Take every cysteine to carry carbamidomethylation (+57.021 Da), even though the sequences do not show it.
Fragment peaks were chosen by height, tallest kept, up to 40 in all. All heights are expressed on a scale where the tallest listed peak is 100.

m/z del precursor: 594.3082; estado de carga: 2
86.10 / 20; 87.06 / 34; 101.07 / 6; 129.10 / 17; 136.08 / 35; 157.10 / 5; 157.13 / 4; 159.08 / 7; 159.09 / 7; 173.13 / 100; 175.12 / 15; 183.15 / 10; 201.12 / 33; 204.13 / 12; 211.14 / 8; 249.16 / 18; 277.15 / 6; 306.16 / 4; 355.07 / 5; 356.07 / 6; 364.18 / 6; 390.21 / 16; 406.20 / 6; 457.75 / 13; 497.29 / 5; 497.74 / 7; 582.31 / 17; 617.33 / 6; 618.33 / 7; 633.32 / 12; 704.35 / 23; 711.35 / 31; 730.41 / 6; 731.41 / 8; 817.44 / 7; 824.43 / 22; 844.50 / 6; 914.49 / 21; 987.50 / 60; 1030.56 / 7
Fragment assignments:
mz,ion
175.12,y_1 +R
306.16,y_2 +M
582.31,y_4 +YL
711.35,y_5 +E
824.43,y_6 +L
987.50,y_7 +Y
201.12,b_2 +TV
364.18,b_3 +Y
173.13,a_2
249.16,internal YL-CO
277.15,internal YL
406.20,internal YLE
86.10,L/I immonium
136.08,Y immonium
Rank 1: TVYLEYLMR, almost certain, 99%
PTMs: none | Molecular formula: C55H86N12O15S | Theoretical neutral mass: 1186.6056 Da | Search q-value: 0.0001 | Protein's organism: Frankia alni

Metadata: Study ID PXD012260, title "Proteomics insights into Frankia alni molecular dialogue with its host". The biological source of the sample is Frankia alni ACN14a. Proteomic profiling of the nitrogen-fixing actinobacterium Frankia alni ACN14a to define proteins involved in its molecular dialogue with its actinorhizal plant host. Sample details: strain: ACN14a. The digesting enzyme was trypsin. Source instrument: Q Exactive.